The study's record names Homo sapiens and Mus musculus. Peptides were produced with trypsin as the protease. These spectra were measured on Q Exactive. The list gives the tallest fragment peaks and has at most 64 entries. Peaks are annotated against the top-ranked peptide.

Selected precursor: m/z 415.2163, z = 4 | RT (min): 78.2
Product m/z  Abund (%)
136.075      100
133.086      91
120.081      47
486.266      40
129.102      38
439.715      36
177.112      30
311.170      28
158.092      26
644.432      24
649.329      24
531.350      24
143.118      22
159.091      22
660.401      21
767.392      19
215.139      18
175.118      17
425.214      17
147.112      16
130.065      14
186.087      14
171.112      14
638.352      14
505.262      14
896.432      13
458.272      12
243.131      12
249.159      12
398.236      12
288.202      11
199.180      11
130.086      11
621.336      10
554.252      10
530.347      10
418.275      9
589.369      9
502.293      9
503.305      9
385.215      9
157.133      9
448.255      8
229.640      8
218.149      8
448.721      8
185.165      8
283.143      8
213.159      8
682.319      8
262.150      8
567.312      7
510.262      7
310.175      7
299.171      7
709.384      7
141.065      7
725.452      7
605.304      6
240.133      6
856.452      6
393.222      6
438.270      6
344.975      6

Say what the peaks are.
129.102 -> y1-18, 130.086 -> y1-17, 136.075 -> Y immonium, 147.112 -> y1, 310.175 -> y2, 385.215 -> b3, 425.214 -> y10^3, 438.270 -> y3, 439.715 -> y7-18^2, 448.721 -> y7^2, 458.272 -> a4, 486.266 -> b4, 505.262 -> y8^2, 567.312 -> y4, 621.336 -> a5, 638.352 -> y5, 649.329 -> b5, 767.392 -> y6, 896.432 -> y7

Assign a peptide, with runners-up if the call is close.
LRDTYIEEAEKYK [confident]